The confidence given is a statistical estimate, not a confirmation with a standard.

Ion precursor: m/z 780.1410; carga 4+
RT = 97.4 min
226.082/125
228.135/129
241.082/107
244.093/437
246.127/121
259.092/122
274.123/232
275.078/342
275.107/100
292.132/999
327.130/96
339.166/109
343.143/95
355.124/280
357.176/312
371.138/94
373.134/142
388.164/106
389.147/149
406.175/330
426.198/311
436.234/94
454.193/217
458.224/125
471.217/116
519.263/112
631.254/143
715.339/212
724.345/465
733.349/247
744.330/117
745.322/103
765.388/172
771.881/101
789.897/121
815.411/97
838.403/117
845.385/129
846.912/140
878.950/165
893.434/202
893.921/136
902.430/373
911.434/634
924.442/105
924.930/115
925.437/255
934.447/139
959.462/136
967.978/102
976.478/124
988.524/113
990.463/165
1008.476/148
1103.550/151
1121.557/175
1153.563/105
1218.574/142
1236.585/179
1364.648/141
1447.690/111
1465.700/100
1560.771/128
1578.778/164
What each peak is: 934.45 is y8, 924.93 is y16++, 959.46 is y25+++, 878.95 is b15++
Top candidate: IKVDEFVTHSLPFDQINEAFDLM(ox)HAGK (about even)
Observed mass: 3116.535 Da

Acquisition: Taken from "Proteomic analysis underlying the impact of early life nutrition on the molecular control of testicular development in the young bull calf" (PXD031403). organism=Bos taurus. Conditions of this sample: material: testes parenchyma. The enzyme used for digestion was trypsin. Measured on Q Exactive (HCD).